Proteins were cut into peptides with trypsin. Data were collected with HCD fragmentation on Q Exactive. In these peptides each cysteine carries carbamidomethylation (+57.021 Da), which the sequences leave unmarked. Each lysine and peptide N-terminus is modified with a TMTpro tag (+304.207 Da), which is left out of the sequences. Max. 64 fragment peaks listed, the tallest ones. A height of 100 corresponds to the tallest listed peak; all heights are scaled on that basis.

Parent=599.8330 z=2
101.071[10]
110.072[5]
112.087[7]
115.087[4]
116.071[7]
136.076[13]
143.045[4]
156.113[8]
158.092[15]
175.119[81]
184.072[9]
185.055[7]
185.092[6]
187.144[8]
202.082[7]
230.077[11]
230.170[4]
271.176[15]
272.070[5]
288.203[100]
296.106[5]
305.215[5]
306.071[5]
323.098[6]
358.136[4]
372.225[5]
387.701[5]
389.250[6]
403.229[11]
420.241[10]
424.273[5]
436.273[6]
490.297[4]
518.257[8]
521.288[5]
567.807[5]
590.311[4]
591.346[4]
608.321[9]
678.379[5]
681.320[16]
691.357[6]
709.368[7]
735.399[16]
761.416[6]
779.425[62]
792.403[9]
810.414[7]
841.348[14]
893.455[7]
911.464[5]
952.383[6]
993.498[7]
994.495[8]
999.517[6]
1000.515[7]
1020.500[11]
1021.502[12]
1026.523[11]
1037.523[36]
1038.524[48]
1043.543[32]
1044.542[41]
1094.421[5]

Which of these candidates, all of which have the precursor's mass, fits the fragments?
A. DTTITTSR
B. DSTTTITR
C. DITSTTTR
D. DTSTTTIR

Pick D, DTSTTTIR. b and y ions matched to peaks: 5 for A, 9 for B, 3 for C and 13 for D.

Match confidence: confident
Assignments: 112.087 [Imm-R-NH3], 158.092 [y1-NH3], 175.119 [y1], 271.176 [y2-NH3], 288.203 [y2], 305.215 [whole tag], 372.225 [y3-NH3], 389.250 [y3], 420.241 [b1], 490.297 [y4], 521.288 [b2], 590.311 [b3-H2O], 591.346 [y5], 608.321 [b3], 678.379 [y6], 691.357 [b4-H2O], 709.368 [b4], 761.416 [y7-H2O], 779.425 [y7], 792.403 [b5-H2O], 810.414 [b5], 893.455 [b6-H2O], 911.464 [b6]